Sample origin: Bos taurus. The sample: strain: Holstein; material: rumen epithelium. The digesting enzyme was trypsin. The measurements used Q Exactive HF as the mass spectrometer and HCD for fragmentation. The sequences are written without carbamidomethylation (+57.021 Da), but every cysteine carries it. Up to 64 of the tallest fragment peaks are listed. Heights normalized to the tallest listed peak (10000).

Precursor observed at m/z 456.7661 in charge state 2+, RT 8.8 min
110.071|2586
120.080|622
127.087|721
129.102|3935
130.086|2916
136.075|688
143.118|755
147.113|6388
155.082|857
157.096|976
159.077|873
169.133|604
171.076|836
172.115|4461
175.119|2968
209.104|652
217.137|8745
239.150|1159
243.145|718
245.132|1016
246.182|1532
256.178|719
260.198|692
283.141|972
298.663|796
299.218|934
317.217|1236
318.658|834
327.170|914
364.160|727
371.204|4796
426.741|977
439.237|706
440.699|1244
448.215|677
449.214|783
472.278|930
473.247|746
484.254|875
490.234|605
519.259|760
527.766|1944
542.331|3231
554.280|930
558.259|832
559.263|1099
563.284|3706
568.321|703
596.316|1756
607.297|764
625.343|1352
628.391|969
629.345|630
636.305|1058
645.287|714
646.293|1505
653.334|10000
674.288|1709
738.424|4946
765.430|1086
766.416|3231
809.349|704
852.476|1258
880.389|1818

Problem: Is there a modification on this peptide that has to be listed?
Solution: No modification to report.

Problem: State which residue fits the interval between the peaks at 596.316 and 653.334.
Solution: Measured gap 57.018 versus residue mass 57.021: a match to glycine (G).

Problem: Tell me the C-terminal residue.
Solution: K = lysine.

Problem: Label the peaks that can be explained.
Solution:
147.11  y1
260.20  y2
317.22  y3
542.33  y5
256.18  b2
371.20  b3
596.32  b5
298.66  b5++
653.33  b6
327.17  b6++
766.42  b7
129.10  y1-H2O
130.09  y1-NH3
239.15  b2-NH3
636.31  b6-NH3
318.66  b6-NH3++
568.32  a5
625.34  a6
738.42  a7
283.14  internal PQG

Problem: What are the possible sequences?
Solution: VRDPQGIK
Reliability: fairly confident
Also possible: none found

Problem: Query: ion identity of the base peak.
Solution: Peak m/z 653.334 -> b6: the first 6 residues (VRDPQG), charge 1+.

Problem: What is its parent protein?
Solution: Lysozyme C, milk isozyme (Q6B411), residues 118 to 125; the same sequence is also encoded elsewhere (other genes: 1).

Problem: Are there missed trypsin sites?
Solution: 1 missed, following R2.